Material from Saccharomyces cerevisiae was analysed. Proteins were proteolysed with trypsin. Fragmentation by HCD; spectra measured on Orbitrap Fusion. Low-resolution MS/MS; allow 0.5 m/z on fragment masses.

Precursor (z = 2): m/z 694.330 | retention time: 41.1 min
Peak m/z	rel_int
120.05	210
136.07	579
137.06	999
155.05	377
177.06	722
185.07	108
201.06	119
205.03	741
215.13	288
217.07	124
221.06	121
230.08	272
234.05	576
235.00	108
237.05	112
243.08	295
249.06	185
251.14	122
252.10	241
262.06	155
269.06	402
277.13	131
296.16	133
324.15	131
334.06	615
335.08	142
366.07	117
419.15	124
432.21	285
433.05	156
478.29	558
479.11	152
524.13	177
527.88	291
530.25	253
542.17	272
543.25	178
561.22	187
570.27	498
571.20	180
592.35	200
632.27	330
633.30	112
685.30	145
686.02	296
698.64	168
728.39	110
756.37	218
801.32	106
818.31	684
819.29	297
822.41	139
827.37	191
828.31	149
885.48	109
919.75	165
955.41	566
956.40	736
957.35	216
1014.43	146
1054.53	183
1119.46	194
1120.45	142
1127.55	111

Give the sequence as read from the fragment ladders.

Converting the precursor at m/z 694.330 (2+) to neutral mass gives 1386.645 Da.

For the y series, read from the C-terminus and start from water plus a proton (19.018):
y 155.05: +136.03 = residues left unassigned
y 269.06: +114.01 = N
y 432.21: +163.15 = Y
y 561.22: +129.01 = E
y 632.27: +71.05 = A
y 818.31: +186.04 = W
y 955.41: +137.10 = H
y 1054.53: +99.12 = V
Last y ion to whole peptide (MH+): 333.12 = a mass that would fit F + W, or M(+15.99) + W

Series: b; read from: N-terminus; start: a proton (1.007):
b2 205.03: +204.02 = a mass that would fit F + G, or G + M(+15.99)
b3 334.06: +129.03 = E
b5 570.27: +236.21 = a mass that would fit H + V
b6 756.37: +186.10 = W
b7 827.37: +71.00 = A
b8 956.40: +129.03 = E
b9 1119.46: +163.06 = Y
Step from the final b ion to the whole peptide (MH+ - H2O): 250.18 = a mass that would fit H + L/I, or S + Y

That gives [204.02 Da]EVHWAEYN[136.03 Da]; these steps do not settle the rest.

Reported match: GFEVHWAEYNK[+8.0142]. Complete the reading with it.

- GF: calculated 204.090, observed 204.02
- K[+8.0142]: calculated 136.109, observed 136.03
Calculated mass 1386.645 Da; observed 1386.645 Da.

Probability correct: 0.99
Marked peaks: 137.06 [y1-H2O] | 205.03 [b2] | 956.40 [b8] | 177.06 [a2] | 818.31 [y6] | 334.06 [b3] | 136.07 [Y immonium] | 955.41 [y7] | 478.29 [y7++] | 570.27 [b5] | 269.06 [y2] | 155.05 [y1] | 632.27 [y5] | 819.29 [y6 13C] | 527.88 [y8++] | 432.21 [y3] | 252.10 [y2-NH3] | 756.37 [b6] | 957.35 [b8 13C] | 120.05 [F immonium] | 592.35 [y9++] | 1119.46 [b9] | 827.37 [b7] | 561.22 [y4] | 1054.53 [y8] | 571.20 [b5 13C] | 685.30 [precursor-H2O++] | 1120.45 [b9 13C] | 251.14 [y2-H2O] | 633.30 [y5 13C] | 801.32 [y6-NH3]